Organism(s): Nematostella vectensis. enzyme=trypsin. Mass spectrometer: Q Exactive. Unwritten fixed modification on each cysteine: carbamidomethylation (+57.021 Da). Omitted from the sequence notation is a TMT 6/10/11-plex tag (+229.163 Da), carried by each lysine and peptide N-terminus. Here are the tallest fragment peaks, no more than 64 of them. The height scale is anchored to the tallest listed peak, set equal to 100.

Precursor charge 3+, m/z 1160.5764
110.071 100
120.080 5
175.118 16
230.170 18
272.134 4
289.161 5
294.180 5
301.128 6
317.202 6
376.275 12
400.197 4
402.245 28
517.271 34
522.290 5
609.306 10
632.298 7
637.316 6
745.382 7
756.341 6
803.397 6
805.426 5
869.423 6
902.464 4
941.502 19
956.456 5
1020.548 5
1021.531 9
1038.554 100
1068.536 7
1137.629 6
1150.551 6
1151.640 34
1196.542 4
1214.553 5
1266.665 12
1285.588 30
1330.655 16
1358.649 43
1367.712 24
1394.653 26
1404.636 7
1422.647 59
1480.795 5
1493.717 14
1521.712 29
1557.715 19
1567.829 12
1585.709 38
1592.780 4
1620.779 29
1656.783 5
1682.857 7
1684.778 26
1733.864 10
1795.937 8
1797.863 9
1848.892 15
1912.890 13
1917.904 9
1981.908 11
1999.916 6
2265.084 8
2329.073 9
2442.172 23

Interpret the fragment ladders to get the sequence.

The uncharged mass of the precursor at m/z 1160.5764 (3+) is 3478.707 Da.

y-ion ladder, read starting at the C-terminus, from H2O plus a proton (19.018):
y1 175.118: +156.100 = R
y2 289.161: +114.043 = N
y3 402.245: +113.084 = L/I
y4 517.271: +115.026 = D
y5 632.298: +115.027 = D
y6 745.382: +113.084 = L/I
y8 941.502: +196.120 = perhaps P + V (order unknown)
y9 1038.554: +97.052 = P
y10 1151.640: +113.086 = L/I
y11 1266.665: +115.025 = D
y12 1367.712: +101.047 = T
y13 1480.795: +113.083 = L/I
y14 1567.829: +87.034 = S
y15 1682.857: +115.028 = D
y16 1795.937: +113.080 = L/I
What is left from the last y ion to MH+: 1683.78 = a gap that this step does not resolve

b-ion ladder, read starting at the N-terminus, from a single proton (1.007):
b1 317.202: +316.195 = S with the terminal +229.16
b3 609.306: +292.104 = perhaps E + Y (order unknown)
b4 756.341: +147.035 = M(+15.99)
b5 869.423: +113.082 = L/I
b6 956.456: +87.033 = S
b? 1214.553: +258.097 = tentatively E + E
b? 1285.588: +71.035 = A
b? 1422.647: +137.059 = H
b? 1585.709: +163.062 = Y
b? 1684.778: +99.069 = V
b? 1797.863: +113.085 = L/I
b? 1912.890: +115.027 = D
b? 1999.916: +87.026 = S
b? 2329.073: +329.157 = a gap that this step does not resolve
b? 2442.172: +113.099 = L/I

The steps fix S[292.104]M[+15.9949]LS[258.097]AHYVLDSLTDLP[196.120]LDDLNR, where a mass stands for residues that they leave open. I and L are not distinguished.

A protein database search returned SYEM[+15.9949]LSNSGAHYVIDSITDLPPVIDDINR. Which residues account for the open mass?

292.104 = YE (calculated 292.106)
258.097 = NSG (calculated 258.096)
196.120 = PV (calculated 196.121)
Whole peptide: calculated 3478.713 Da, measured 3478.707.

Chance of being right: 0.99
Fragment assignments:
  110.071 immonium H
  175.118 y1+
  230.170 intact tag
  272.134 y2-NH3+
  289.161 y2+
  294.180 internal PPV
  301.128 internal HY
  317.202 b1+
  400.197 internal HYV
  402.245 y3+
  517.271 y4+
  522.290 internal PPVID
  609.306 b3+
  632.298 y5+
  637.316 internal PPVIDD
  745.382 y6+
  756.341 b4+
  805.426 b5-CH4SO+
  869.423 b5+
  941.502 y8+
  956.456 b6+
  1020.548 y9-H2O+
  1021.531 y9-NH3+
  1038.554 y9+
  1150.551 b9-CH4SO+
  1151.640 y10+
  1196.542 b9-H2O+
  1214.553 b9+
  1266.665 y11+
  1285.588 b10+
  1358.649 b11-CH4SO+
  1367.712 y12+
  1394.653 a11+
  1404.636 b11-H2O+
  1422.647 b11+
  1480.795 y13+
  1521.712 b12-CH4SO+
  1557.715 a12+
  1567.829 y14+
  1585.709 b12+
  1620.779 b13-CH4SO+
  1656.783 a13+
  1682.857 y15+
  1684.778 b13+
  1733.864 b14-CH4SO+
  1795.937 y16+
  1797.863 b14+
  1848.892 b15-CH4SO+
  1912.890 b15+
  1981.908 b16-H2O+
  1999.916 b16+
  2265.084 b19-CH4SO+
  2329.073 b19+
  2442.172 b20+